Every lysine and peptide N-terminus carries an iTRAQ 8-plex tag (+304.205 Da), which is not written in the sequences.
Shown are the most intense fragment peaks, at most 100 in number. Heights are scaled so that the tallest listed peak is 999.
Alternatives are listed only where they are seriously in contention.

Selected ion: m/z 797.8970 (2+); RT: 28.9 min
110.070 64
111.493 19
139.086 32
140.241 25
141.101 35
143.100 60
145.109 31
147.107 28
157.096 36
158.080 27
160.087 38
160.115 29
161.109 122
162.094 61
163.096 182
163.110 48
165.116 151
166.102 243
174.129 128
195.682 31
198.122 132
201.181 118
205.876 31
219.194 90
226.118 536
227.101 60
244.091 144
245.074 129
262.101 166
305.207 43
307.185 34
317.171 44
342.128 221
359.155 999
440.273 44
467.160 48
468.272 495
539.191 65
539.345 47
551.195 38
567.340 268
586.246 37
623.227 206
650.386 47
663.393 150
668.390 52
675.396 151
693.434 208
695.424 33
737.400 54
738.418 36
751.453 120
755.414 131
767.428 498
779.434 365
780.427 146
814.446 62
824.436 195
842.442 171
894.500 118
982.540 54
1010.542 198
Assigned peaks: 262.10 y2 | 359.16 y3 | 468.27 b1 | 567.34 b2 | 668.39 b3 | 755.41 b4 | 842.44 b5 | 1010.54 b7 | 244.09 y2-H2O | 245.07 y2-NH3 | 342.13 y3-NH3 | 650.39 b3-H2O | 737.40 b4-H2O | 824.44 b5-H2O | 440.27 a1 | 539.35 a2 | 982.54 a7 | 198.12 internal PQ-CO | 226.12 internal PQ | 227.10 internal PE
Possible peptides:
  YVTSSPAPEPQD	confident
Calculated monoisotopic mass: 1593.7829 Da
Mass error: -2.2 ppm
Explained intensity: 51%
Backbone bonds with an ion: 8 of 11
Cleavage: one end was not made by the enzyme

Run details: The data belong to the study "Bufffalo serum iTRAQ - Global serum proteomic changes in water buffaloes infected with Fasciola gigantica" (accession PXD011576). In terms of species, the sample is from Bos taurus. Digestion protease: trypsin. Instrument used: LTQ Orbitrap. Fragmentation used: HCD.